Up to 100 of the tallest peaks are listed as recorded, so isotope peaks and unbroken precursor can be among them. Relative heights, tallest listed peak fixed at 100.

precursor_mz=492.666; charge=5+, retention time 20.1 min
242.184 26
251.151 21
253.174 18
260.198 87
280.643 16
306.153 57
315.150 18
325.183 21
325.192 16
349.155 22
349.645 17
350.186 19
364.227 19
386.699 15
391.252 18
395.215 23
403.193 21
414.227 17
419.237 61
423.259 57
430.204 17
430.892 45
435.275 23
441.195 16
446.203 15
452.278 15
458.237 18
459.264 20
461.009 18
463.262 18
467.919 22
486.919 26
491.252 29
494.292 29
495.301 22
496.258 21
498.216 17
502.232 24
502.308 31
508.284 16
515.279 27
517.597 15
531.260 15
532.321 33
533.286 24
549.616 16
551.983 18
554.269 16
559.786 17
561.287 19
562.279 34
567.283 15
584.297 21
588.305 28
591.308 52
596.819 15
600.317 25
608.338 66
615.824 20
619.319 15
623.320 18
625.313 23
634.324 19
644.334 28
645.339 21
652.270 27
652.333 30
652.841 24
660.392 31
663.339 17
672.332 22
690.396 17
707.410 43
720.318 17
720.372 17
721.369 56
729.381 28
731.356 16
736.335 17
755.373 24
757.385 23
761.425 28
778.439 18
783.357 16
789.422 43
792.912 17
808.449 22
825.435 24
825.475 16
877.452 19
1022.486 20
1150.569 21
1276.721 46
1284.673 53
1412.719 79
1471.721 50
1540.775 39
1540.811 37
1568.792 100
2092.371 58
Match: PAHILQEKEEQHQLAVNAYLK
P(correct): 99%
Monoisotopic mass: 2458.2969 Da; Share of listed intensity explained: 36%; Bonds covered: 15 of 20; Measured neutral mass: 2458.294 Da; Order not shown by the fragments: P1-H3, H12-Q13, L20-K21
Fragment ions: 260.20 -> y2; 423.26 -> y3; 494.29 -> y4; 608.34 -> y5; 707.41 -> y6; 778.44 -> y7; 306.15 -> b3; 419.24 -> b4; 532.32 -> b5; 660.39 -> b6; 789.42 -> b7; 395.22 -> b7²⁺; 459.26 -> b8²⁺; 588.31 -> b10²⁺; 652.33 -> b11²⁺; 1568.79 -> b13; 561.29 -> b14³⁺; 242.18 -> y2-H2O; 591.31 -> y5-NH3; 690.40 -> y6-NH3; 761.43 -> y7-NH3; 386.70 -> b7-NH3²⁺; 515.28 -> b9-NH3²⁺; 1540.78 -> a13; 652.84 -> b11²⁺ 13C

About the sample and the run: Sample: Mus musculus. Experimental condition: material: bone marrow myeloma cells; treatment: immunoprecipitation with anti-YBX1 antibody; extract: YBX1 immunoprecipitate, in-gel trypsin digest. Protease for the digest: trypsin. Instrument and fragmentation method: Q Exactive HF, CID.